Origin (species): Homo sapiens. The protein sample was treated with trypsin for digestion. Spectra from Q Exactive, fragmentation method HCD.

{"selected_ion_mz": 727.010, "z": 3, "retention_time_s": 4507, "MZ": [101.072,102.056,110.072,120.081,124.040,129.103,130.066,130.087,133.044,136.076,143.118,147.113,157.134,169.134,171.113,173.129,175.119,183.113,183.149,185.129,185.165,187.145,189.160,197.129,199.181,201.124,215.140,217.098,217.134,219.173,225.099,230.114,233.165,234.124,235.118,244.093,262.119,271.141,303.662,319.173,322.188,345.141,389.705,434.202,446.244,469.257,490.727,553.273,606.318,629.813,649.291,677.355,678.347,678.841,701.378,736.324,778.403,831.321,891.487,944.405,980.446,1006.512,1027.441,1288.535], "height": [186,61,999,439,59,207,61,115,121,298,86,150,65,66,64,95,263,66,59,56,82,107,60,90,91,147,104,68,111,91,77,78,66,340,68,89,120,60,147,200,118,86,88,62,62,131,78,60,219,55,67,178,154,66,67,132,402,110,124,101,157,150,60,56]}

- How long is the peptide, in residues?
  Length: 19 residues.

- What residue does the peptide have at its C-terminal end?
  R, arginine.

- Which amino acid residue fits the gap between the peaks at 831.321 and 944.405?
  Between the peaks lies a gap of 113.084, matching leucine or isoleucine (L/I), for which the residue mass is 113.084.

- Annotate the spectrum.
  175.119 y1 +R
322.188 y2 +F
469.257 y3 +F
606.318 y4 +H
303.662 y4++
677.355 y5 +A
778.403 y6 +T
389.705 y6++
891.487 y7 +I
446.244 y7++
1006.512 y8 +D
262.119 b2 +NF
831.321 b8
944.405 b9 +L
1288.535 b12 +TQD
701.378 y12-H2O++
1027.441 b10-H2O
234.124 a2
157.134 AL-CO internal
185.129 AL internal
187.145 LT-CO internal
197.129 LT-H2O internal
215.140 LT internal
225.099 SH internal
230.114 TQ internal
244.093 QD internal
345.141 TQD internal
101.072 imm. Q
110.072 imm. H
120.081 imm. F
133.044 imm. C(cam)

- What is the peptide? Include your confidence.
  NFC(cam)SHGGALTQDITAHFFR, 99%

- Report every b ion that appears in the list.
  b2, b8, b9 and b12.

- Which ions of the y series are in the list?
  y1, y2, y3, y4, y5, y6, y7 and y8.

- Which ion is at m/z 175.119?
  The signal at m/z 175.119 is annotated y1: the last residue (R), charge 1+.